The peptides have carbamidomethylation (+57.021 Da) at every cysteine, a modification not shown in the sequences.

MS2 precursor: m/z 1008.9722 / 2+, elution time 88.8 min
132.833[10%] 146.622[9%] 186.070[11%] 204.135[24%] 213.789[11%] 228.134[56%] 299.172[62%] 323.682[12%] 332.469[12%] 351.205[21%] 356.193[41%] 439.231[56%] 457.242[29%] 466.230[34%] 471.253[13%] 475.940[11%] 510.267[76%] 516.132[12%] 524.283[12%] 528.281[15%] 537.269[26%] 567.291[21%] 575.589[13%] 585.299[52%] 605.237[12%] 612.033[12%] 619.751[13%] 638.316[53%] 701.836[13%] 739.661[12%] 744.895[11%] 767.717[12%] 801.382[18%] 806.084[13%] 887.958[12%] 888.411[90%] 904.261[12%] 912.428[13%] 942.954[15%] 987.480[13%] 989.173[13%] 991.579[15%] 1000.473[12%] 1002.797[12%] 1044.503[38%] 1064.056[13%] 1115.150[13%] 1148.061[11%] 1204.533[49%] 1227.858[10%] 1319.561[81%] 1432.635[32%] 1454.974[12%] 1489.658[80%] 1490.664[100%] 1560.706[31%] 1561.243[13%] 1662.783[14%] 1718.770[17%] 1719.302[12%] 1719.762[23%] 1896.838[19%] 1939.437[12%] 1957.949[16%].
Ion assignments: y2 +GK 204.14 | y3 +F 351.21 | y4 +D 466.23 | y5 +A 537.27 | y6 +T 638.32 | y7 +Y 801.38 | y8 +S 888.41 | y9 +V 987.48 | y10 +G 1044.50 | y11 +C 1204.53 | y12 +D 1319.56 | y13 +L 1432.64 | y14 +G 1489.66 | y15 +A 1560.71 | y17 +GT 1718.77 | b2 +[+43.0058]-AL 228.13 | b3 +A 299.17 | b4 +G 356.19 | b5 +T 457.24 | b6 +A 528.28 | b7 +G 585.30 | b5-18 439.23 | b6-18 510.27 | b7-18 567.29 | y14 isotope 1490.66 | y17 isotope 1719.76
Sequences that fit:
* [+43.0058]-ALAGTAGLDCGVSYTADFGK (fairly confident)
Elemental formula: C86H133N23O31S | Precursor mass error: +2.0 ppm | Cleavages seen: 17 of 19 | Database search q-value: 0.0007 | Protein match: Conserved domain protein (cbdbA1368, A0A916NZY3) | Location: 423-442 | Taxon: Dehalococcoides mccartyi | Neutral mass: 2015.930 Da | Order taken from the database: A1-L2, G19-K20

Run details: Taxonomy: Dehalococcoides mccartyi CBDB1. The study examines how the proteome and the lysine acetylome of the organohalide-respiring bacterium Dehalococcoides mccartyi strain CBDB1 change across growth phases when it grows on 1,2,3-trichlorobenzene. Triplicate cultures were harvested in exponential and stationary phase. A second experiment also covered the inoculum and a control culture without electron acceptor, alongside transcript quantification of reductive dehalogenase genes. Urea lysis with freeze/thaw and sonication, DTT/IAA, trypsin digestion, C18 desalting; acetyl-lysine peptides enriched with PTMScan antibody beads; nanoLC C18 100 min gradient, Orbitrap Fusion or Q Exactive HF, HCD data-dependent acquisition. Recorded for this sample: strain: CBDB1; material: cells; medium: carbonate-buffered synthetic medium with acetate, hydrogen and 1,2,3-trichlorobenzene. Digested with trypsin.